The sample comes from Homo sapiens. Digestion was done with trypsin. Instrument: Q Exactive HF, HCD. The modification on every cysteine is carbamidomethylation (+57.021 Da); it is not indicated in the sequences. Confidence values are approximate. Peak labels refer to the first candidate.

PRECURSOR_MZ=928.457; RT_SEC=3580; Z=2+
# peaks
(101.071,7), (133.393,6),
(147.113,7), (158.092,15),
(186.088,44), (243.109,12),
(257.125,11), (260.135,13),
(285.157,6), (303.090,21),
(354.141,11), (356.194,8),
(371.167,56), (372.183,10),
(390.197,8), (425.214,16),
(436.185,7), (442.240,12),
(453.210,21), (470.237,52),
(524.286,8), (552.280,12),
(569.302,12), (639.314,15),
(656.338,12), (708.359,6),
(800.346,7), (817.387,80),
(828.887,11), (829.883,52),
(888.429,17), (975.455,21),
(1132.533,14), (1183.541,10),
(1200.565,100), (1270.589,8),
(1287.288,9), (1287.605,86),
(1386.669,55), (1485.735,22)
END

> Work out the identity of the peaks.
y1+ +K 147.113 | y3+ +EN 390.197 | y7+ 817.387 | y8+ +A 888.429 | y9+ +S 975.455 | y11+ +PQ 1200.565 | y12+ +S 1287.605 | y13+ +V 1386.669 | y14+ +V 1485.735 | b2+ +NA 186.088 | b3+ +G 243.109 | b4+ +Q 371.167 | b5+ +V 470.237 | b6+ +V 569.302 | b7+ +S 656.338 | y3-H2O+ 372.183 | y11-NH3+ 1183.541 | y12-NH3+ 1270.589 | b4-NH3+ 354.141 | b5-NH3+ 453.210 | b6-NH3+ 552.280 | b7-NH3+ 639.314 | a2+ 158.092 | a5+ 442.240 | internal AGQ 257.125 | internal GQV 285.157 | internal AGQV 356.194 | imm(Q) 101.071

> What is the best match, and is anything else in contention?
NAGQVVSPQSAPACVENK
Conf.: firm, 99%

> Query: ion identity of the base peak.
m/z 1200.565 is due to y11+, that is, the last 11 residues (PQSAPACVENK), charge 1+.